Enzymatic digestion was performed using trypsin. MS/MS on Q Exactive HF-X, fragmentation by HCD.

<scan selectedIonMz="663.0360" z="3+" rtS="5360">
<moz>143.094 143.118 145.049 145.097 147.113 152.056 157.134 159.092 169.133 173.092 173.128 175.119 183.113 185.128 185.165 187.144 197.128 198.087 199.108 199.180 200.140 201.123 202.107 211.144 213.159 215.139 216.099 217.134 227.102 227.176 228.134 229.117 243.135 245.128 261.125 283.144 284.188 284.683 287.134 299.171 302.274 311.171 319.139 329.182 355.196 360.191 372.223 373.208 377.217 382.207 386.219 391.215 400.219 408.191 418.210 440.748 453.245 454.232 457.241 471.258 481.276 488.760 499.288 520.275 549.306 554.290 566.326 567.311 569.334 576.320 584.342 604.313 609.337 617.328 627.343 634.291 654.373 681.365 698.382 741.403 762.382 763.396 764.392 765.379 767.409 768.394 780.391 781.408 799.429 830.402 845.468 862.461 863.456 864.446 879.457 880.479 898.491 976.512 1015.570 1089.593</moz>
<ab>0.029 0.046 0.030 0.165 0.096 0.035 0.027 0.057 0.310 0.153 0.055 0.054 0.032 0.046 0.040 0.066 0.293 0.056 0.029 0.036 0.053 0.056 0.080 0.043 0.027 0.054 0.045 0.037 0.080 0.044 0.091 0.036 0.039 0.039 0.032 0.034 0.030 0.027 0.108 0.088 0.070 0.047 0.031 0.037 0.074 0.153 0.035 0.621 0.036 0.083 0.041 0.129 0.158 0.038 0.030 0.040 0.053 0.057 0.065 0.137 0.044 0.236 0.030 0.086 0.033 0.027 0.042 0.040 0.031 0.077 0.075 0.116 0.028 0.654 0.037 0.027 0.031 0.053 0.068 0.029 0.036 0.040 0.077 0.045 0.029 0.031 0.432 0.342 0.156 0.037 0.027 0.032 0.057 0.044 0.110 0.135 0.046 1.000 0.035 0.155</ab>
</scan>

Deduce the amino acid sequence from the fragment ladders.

The neutral mass is 1986.086 Da for the 3+ precursor at m/z 663.0360.

Start at 19.018 (water plus a proton) and follow the y series from the C-terminus:
y1 147.113: +128.095 = K
y3 373.208: +226.095 = perhaps E + P (order unknown)
y4 520.275: +147.067 = F
y5 617.328: +97.053 = P
y6 780.391: +163.063 = Y
y7 879.457: +99.066 = V
y8 976.512: +97.055 = P
y9 1089.593: +113.081 = L/I
MH+ minus the last y ion: 897.50 = unidentified residues

Take a proton (1.007) as the start and read the b series from the N-terminus:
b2 173.092: +172.085 = perhaps A + T (order unknown)
b3 287.134: +114.042 = N
b4 400.219: +113.085 = L/I
b5 471.258: +71.039 = A
b6 584.342: +113.084 = L/I
b7 698.382: +114.040 = N
b8 799.429: +101.047 = T
b9 898.491: +99.062 = V

Putting the steps together: <gap 172.085>NLALNTVLPVYPF<gap 226.095>K. This is not a full sequence. L = Leu or Ile.

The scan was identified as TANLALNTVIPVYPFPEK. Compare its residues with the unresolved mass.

Gap 172.085 -> TA (172.085)
Gap 226.095 -> PE (226.095)
Peptide mass: 1986.083 Da (calculated).

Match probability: 0.99
Peak labels: 976.51: y8 | 617.33: y5 | 373.21: y3 | 780.39: y6 | 169.13: internal-PV-CO | 197.13: internal-PV | 488.76: y8 2+ | 145.10: a2 | 400.22: b4 | 799.43: b8 | 1089.59: y9 | 360.19: internal-PVY | 173.09: b2 | 471.26: b5 | 880.48: b9-H2O | 604.31: internal-PVYPF | 879.46: y7 | 287.13: b3 | 147.11: y1 | 228.13: internal-NL | 299.17: internal-ANL | 520.28: y4 | 382.21: b4-H2O | 227.10: internal-PE | 584.34: b6 | 355.20: y3-H2O | 698.38: b7 | 457.24: internal-PVYP | 454.23: b5-NH3 | 201.12: internal-TV | 198.09: internal-NT-H2O | 173.13: internal-TV-CO | 200.14: internal-NL-CO | 453.25: b5-H2O | 311.17: internal-LNT-H2O | 185.13: internal-LA | 898.49: b9 | 216.10: internal-NT | 211.14: internal-IP | 566.33: b6-H2O | 185.17: internal-VI-CO | 567.31: b6-NH3 | 245.13: internal-PF | 408.19: internal-YPF | 217.13: internal-PF-CO | 329.18: internal-LNT | 762.38: y6-H2O | 372.22: a4 | 183.11: internal-TV-H2O | 261.13: internal-YP | 199.11: internal-PE-CO | 157.13: internal-LA-CO | 213.16: internal-VI